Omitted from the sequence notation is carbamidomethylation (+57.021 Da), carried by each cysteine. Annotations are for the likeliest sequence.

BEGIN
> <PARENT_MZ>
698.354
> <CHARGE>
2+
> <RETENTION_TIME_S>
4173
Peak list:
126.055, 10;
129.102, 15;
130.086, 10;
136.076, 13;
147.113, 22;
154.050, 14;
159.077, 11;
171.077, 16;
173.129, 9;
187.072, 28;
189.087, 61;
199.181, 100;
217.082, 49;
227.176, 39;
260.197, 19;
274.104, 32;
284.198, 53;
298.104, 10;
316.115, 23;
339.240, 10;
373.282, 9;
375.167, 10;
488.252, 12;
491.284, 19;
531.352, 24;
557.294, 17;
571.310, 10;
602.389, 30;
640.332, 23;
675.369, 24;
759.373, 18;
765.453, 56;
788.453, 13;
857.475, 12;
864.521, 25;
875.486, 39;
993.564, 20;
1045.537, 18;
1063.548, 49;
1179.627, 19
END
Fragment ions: [(147.113, "y1"), (260.197, "y2"), (373.282, "y3"), (531.352, "y5"), (602.389, "y6"), (765.453, "y7"), (864.521, "y8"), (993.564, "y9"), (1179.627, "y11"), (217.082, "b2"), (274.104, "b3"), (129.102, "y1-H2O"), (130.086, "y1-NH3"), (189.087, "a2"), (298.104, "EGE-H2O internal"), (316.115, "EGE internal"), (136.076, "imm. Y")]
Peptide: SEGEEVYAGTIIK
How sure: 99%
Lower-ranked matches: none in contention
PTMs: none; Chemical formula: C61H98N14O23; Monoisotopic mass: 1394.6929 Da; Bond coverage: 10 of 12; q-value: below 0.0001; Organism: Fusobacterium nucleatum; Observed mass: 1394.693 Da

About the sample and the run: The specimen is from Fusobacterium nucleatum subsp. nucleatum ATCC 23726. Experimental condition: strain: ATCC 23726; material: cells; genome: NZ_CP028109.1. Protein digestion was performed with trypsin. Note that the data were acquired on Orbitrap Fusion with HCD fragmentation.